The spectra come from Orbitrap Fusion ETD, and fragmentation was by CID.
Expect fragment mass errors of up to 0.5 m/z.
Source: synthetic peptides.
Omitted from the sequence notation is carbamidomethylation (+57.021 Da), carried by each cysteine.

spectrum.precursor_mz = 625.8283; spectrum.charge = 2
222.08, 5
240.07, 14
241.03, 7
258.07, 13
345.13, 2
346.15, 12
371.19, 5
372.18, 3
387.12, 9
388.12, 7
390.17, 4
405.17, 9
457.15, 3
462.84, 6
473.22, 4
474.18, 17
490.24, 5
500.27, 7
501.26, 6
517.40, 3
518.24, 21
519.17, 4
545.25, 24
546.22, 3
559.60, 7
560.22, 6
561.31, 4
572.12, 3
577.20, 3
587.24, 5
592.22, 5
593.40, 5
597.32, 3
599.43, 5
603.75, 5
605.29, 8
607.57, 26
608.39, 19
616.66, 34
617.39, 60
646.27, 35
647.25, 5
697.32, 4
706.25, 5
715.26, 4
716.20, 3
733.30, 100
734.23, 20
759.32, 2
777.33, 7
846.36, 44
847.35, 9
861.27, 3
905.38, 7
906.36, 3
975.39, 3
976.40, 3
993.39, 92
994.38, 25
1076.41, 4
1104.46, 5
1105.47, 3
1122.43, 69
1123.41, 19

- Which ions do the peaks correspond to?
  346.15 = y3 +GNR; 474.18 = y4 +Q; 545.25 = y5 +A; 646.27 = y6 +T; 733.30 = y7 +S; 846.36 = y8 +L; 993.39 = y9 +F; 1122.43 = y10 +E; 258.07 = b2 +KE; 405.17 = b3 +F; 518.24 = b4 +L; 605.29 = b5 +S; 706.25 = b6 +T; 777.33 = b7 +A; 905.38 = b8 +Q; 1076.41 = b10 +GN; 457.15 = y4-NH3; 715.26 = y7-H2O; 975.39 = y9-H2O; 1104.46 = y10-H2O; 240.07 = b2-H2O; 387.12 = b3-H2O; 500.27 = b4-H2O; 587.24 = b5-H2O; 759.32 = b7-H2O; 490.24 = a4; 616.66 = p-H2O^2; 519.17 = b4 iso1; 546.22 = y5 iso1; 647.25 = y6 iso1; 734.23 = y7 iso1; 847.35 = y8 iso1; 906.36 = b8 iso1; 994.38 = y9 iso1; 1123.41 = y10 iso1

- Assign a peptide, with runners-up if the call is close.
  KEFLSTAQGNR - 99%

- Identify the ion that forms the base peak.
  The ion y7 gives the peak at m/z 733.30; it corresponds to the last 7 residues (STAQGNR), charge 1+.

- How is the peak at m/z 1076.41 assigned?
  What appears at m/z 1076.41 is b10, namely the first 10 residues (KEFLSTAQGN), charge 1+.

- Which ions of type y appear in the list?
  y3, y4, y5, y6, y7, y8, y9 and y10.